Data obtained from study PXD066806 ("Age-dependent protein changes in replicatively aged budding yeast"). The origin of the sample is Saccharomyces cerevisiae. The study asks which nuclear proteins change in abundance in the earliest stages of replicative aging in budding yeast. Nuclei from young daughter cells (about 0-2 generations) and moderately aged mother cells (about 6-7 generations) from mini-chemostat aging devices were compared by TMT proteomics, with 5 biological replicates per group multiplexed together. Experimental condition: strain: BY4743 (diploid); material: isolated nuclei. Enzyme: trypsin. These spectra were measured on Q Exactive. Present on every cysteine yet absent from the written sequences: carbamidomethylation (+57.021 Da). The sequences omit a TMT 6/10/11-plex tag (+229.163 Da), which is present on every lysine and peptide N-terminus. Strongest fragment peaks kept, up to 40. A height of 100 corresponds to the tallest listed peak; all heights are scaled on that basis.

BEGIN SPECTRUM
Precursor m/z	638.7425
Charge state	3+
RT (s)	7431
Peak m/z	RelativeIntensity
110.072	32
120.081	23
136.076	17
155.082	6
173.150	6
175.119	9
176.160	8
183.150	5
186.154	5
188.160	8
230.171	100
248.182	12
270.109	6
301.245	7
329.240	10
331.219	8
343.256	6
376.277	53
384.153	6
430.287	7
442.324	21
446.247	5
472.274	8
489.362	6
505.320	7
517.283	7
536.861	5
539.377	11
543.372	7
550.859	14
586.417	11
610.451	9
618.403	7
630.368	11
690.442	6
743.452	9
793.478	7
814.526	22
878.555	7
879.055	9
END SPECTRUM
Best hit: SEAILKPVIEK
How sure: 99%
Modifications: only the fixed ones | Elemental formula: C80[13C]12H159N16[15N]3O23 | Share of listed intensity explained: 45% | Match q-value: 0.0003 | From protein: Midasin (MDN1, Q12019) | Position in protein: 1000-1010 | Taxon: Saccharomyces cerevisiae
Interpreted peaks: {"230.171": "whole tag", "376.277": "y1", "446.247": "b2", "505.320": "y2", "517.283": "b3", "550.859": "b6(2+)", "618.403": "y3", "630.368": "b4", "743.452": "b5", "814.526": "y5"}